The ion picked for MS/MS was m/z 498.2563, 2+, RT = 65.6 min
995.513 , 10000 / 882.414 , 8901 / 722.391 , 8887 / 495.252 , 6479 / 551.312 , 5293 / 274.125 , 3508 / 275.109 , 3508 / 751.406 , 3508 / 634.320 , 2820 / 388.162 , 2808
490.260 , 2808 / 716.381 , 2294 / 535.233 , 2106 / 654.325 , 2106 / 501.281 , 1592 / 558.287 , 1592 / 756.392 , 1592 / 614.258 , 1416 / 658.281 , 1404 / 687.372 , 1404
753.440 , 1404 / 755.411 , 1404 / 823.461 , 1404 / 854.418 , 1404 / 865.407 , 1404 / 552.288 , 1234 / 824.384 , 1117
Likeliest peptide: LC[Carbamidomethyl]NIFSNK (good, 95%)
Elemental formula: C43H70N12O13S | Calculated monoisotopic mass: 994.4906 Da | Mass error: +7.5 ppm | Backbone bonds with an ion: 4 of 7 | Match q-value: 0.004 | Measured neutral mass: 994.498 Da | Residues whose order the peaks leave open: F5-K8
Explained peaks: 495.25 = y4 | 722.39 = y6 | 882.41 = y7 | 274.13 = b2 | 388.16 = b3 | 535.23 = int C[Carbamidomethyl]NIF

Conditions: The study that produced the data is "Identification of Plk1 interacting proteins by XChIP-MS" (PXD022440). Organism: Xenopus laevis. Sample conditions: material: chromatin immunoprecipitate from sperm nuclei replicated in egg extract; extract: formaldehyde cross-linked chromatin immunoprecipitation, in-gel tryptic digest. Protein cleavage by trypsin. The instrument in this experiment was TripleTOF 4600.